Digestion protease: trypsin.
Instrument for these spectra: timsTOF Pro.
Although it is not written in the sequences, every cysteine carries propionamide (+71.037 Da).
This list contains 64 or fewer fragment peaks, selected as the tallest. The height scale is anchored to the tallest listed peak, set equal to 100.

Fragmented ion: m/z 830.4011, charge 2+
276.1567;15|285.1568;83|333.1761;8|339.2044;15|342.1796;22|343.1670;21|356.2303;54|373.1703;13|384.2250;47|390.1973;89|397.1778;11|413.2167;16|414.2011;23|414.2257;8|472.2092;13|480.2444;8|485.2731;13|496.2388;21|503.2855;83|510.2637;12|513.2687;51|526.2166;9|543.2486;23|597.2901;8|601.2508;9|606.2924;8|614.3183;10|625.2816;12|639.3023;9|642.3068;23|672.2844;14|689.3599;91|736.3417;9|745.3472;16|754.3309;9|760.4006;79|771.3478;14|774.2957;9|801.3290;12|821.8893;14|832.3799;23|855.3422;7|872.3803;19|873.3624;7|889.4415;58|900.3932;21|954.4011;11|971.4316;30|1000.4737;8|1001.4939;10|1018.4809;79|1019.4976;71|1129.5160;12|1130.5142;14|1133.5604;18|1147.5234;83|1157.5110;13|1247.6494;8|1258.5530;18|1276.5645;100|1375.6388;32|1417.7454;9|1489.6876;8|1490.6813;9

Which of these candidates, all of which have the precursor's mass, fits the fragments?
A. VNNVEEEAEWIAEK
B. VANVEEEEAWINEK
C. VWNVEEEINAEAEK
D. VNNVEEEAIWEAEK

Answer B: VANVEEEEAWINEK. Tally of matched b and y ions: 1 for A, 20 for B, 1 for C and 1 for D.

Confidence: 99%
Fragment annotation: 276.1567 is y(2), 285.1568 is b(3), 356.2303 is a(4), 373.1703 is y(3)-NH3, 384.2250 is b(4), 390.1973 is y(3), 414.2011 is ANVE internal, 485.2731 is y(4)-H2O, 496.2388 is b(5)-NH3, 503.2855 is y(4), 513.2687 is b(5), 614.3183 is a(6), 625.2816 is b(6)-NH3, 642.3068 is b(6), 689.3599 is y(5), 736.3417 is y(12)-H2O^2+, 745.3472 is y(12)^2+, 754.3309 is b(7)-NH3, 760.4006 is y(6), 771.3478 is b(7), 821.8893 is precursor-NH3^2+, 889.4415 is y(7), 900.3932 is b(8), 954.4011 is b(9)-NH3, 971.4316 is b(9), 1000.4737 is y(8)-H2O, 1018.4809 is y(8), 1129.5160 is y(9)-H2O, 1130.5142 is y(9)-NH3, 1147.5234 is y(9), 1157.5110 is b(10), 1258.5530 is y(10)-H2O, 1276.5645 is y(10), 1375.6388 is y(11), 1489.6876 is y(12), 1490.6813 is y(12) isotope